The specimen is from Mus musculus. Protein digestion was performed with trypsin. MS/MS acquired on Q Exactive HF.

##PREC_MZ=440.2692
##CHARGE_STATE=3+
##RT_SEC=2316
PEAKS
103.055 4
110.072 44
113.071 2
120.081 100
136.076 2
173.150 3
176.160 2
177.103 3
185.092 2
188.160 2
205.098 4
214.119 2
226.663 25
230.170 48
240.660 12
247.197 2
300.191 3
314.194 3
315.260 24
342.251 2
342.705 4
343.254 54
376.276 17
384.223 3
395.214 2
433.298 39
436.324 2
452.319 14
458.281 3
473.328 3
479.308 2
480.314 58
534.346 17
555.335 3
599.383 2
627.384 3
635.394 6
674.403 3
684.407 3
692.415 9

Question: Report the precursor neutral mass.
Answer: Mass (neutral) 1317.786 Da, computed as (m/z − 1.00728) × 3.

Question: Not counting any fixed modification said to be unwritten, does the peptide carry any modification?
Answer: Yes, the following: a TMT 6/10/11-plex tag on the N-terminus and a TMT 6/10/11-plex tag on K8.

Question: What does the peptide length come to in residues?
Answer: Number of residues: 8.

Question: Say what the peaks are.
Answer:
y1 +K[+229.1629]	376.276
y2 +G	433.298
y3 +T	534.346
y4 +T	635.394
y5 +G	692.415
b1 +[+229.1629]-I	343.254
b2 +H	480.314
b2++	240.660
b3 +F	627.384
b3++	314.194
b4 +G	684.407
b4++	342.705
y5-H2O	674.403
b5-H2O++	384.223
a1	315.260
a2	452.319
a3	599.383
FG-CO internal	177.103
FG internal	205.098
Imm-H	110.072
Imm-F	120.081
intact tag	230.170

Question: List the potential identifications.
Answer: [+229.1629]-IHFGTTGK[+229.1629] [confident, 99%]

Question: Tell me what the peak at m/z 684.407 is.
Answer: m/z 684.407: b4, the first 4 residues (IHFG), charge 1+.

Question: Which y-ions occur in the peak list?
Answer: y1, y2, y3, y4 and y5.

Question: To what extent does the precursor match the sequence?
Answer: The deviation from the calculated m/z of 440.2676 is +3.6 ppm.